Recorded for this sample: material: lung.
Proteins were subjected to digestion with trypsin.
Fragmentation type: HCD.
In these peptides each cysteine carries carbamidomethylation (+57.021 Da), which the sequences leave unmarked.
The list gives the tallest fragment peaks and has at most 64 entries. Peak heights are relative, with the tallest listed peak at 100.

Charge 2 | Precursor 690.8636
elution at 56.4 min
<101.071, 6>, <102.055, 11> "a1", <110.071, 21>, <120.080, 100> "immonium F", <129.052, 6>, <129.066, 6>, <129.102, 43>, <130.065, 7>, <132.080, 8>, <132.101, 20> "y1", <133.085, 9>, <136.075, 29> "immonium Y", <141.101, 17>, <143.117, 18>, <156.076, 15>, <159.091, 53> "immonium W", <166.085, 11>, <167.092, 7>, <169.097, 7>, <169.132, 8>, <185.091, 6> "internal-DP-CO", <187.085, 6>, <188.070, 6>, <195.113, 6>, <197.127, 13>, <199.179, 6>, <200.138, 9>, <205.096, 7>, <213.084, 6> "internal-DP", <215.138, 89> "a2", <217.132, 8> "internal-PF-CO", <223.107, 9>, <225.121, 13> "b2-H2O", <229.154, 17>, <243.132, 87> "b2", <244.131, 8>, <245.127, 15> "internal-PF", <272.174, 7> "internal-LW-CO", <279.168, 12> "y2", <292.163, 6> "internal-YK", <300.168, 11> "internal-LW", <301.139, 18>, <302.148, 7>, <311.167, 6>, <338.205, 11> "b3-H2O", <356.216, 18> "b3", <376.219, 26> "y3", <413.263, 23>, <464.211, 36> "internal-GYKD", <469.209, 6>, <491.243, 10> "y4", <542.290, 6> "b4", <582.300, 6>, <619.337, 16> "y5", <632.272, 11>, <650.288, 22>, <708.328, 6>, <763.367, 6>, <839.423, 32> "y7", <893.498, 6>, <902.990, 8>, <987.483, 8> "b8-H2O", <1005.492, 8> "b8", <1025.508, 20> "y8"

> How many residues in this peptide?
11 residues long.

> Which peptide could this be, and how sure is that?
ELLWGYKDPFL
Match confidence: 0.99

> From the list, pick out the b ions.
b2, b3, b4 and b8.

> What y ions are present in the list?
y1, y2, y3, y4, y5, y7 and y8.

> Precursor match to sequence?
Computed m/z 690.8635, giving +0.1 ppm error.

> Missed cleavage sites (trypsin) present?
Yes: after K7 (1 in all).